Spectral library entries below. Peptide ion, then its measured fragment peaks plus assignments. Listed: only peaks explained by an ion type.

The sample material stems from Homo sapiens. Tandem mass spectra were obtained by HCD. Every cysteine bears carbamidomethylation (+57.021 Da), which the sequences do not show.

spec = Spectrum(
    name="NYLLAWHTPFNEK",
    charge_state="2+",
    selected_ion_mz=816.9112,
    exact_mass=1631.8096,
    peak_list=[(110.071, 19, "immonium H"), (120.081, 9, "immonium F"), (129.102, 15, "y1-H2O"), (130.086, 8, "y1-NH3"), (136.076, 30, "immonium Y"), (147.113, 15, "y1"), (159.092, 8, "immonium W"), (199.181, 6, "int(LL-CO)"), (227.176, 7, "int(LL)"), (239.114, 12, "int(HT)"), (244.093, 6, "int(NE)"), (245.128, 6, "int(PF)"), (249.160, 4, "int(YL-CO)"), (250.118, 100, "a2"), (258.145, 15, "y2-H2O"), (261.087, 4, "b2-NH3"), (276.155, 5, "y2"), (277.155, 5, "int(YL)"), (278.113, 67, "b2"), (298.213, 4, "int(LLA)"), (324.146, 7, "int(WH)"), (346.177, 5, "int(TPF)"), (359.172, 7, "int(PFN)"), (363.204, 4, "a3"), (373.188, 5, "b3-H2O"), (374.170, 10, "b3-NH3"), (390.198, 9, "y3"), (391.197, 67, "b3"), (395.183, 4, "int(AWH)"), (425.194, 8, "int(WHT)"), (460.220, 4, "int(TPFN)"), (488.214, 9, "int(PFNE)"), (496.231, 8, "int(AWHT)"), (504.284, 8, "b4"), (558.293, 4, "b5-NH3"), (575.322, 5, "b5"), (616.307, 5, "y5-H2O"), (617.294, 5, "y5-NH3"), (634.318, 56, "y5"), (717.361, 4, "y6-H2O"), (735.366, 20, "y6"), (854.420, 7, "y7-H2O"), (872.424, 11, "y7"), (1040.500, 4, "y8-H2O"), (1058.507, 7, "y8"), (1111.531, 5, "y9-H2O"), (1129.543, 13, "y9"), (1242.625, 8, "y10"), (1355.720, 4, "y11")]
)
Confidence: very strong